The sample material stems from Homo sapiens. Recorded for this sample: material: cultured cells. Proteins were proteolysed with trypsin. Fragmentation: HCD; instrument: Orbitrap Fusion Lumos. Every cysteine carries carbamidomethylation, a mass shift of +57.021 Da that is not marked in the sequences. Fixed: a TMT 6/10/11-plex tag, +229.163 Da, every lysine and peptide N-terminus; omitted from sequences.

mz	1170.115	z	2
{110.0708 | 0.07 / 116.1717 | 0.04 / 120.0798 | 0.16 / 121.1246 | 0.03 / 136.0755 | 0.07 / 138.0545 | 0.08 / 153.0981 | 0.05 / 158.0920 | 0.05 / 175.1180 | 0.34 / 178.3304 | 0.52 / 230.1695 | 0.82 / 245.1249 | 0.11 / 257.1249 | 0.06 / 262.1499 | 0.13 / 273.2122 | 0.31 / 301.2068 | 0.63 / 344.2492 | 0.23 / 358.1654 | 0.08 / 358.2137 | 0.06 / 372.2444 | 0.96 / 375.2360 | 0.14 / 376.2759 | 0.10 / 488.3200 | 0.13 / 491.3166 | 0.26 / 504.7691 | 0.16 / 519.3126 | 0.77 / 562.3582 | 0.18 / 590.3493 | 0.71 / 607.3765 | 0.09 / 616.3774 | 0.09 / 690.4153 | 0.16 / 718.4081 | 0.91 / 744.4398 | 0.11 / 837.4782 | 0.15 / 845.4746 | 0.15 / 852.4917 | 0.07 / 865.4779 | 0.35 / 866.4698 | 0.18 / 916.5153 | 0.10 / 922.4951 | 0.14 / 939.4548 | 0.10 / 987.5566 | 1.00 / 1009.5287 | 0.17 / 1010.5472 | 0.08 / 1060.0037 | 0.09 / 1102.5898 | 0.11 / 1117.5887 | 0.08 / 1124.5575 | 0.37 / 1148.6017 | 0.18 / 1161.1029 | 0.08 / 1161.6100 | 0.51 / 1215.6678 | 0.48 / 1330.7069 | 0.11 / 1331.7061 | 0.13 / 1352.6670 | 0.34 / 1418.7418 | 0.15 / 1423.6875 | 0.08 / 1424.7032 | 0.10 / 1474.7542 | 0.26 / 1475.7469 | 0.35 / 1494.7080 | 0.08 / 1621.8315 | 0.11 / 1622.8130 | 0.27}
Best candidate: AAFAQFGSDLDAATQQLLSR (very high, 99%)
Mods: only the fixed ones
Formula: C100[13C]4H164N27[15N]O33
Source protein: ATP synthase F(1) complex subunit alpha, mitochondrial (ATP5F1A, P25705)
Position in protein: 444-463
Taxon: Homo sapiens
Termini: one end was not made by the enzyme
Residues whose order the peaks leave open: none
Peaks accounted for: 120.0798 (imm(F)) | 158.0920 (y1-NH3) | 175.1180 (y1) | 230.1695 (intact tag) | 245.1249 (y2-NH3) | 257.1249 (int QQ) | 262.1499 (y2) | 273.2122 (a1) | 301.2068 (b1) | 344.2492 (a2) | 358.2137 (y3-NH3) | 372.2444 (b2) | 375.2360 (y3) | 488.3200 (y4) | 491.3166 (a3) | 519.3126 (b3) | 562.3582 (a4) | 590.3493 (b4) | 616.3774 (y5) | 690.4153 (a5) | 718.4081 (b5) | 744.4398 (y6) | 837.4782 (a6) | 845.4746 (y7) | 865.4779 (b6) | 916.5153 (y8) | 922.4951 (b7) | 987.5566 (y9) | 1009.5287 (b8) | 1102.5898 (y10) | 1124.5575 (b9) | 1161.1029 (parent-H2O++) | 1161.6100 (parent-NH3++) | 1215.6678 (y11) | 1330.7069 (y12) | 1331.7061 (y12 isotope) | 1352.6670 (b11) | 1423.6875 (b12) | 1424.7032 (b12 isotope) | 1474.7542 (y14) | 1475.7469 (y14 isotope) | 1621.8315 (y15)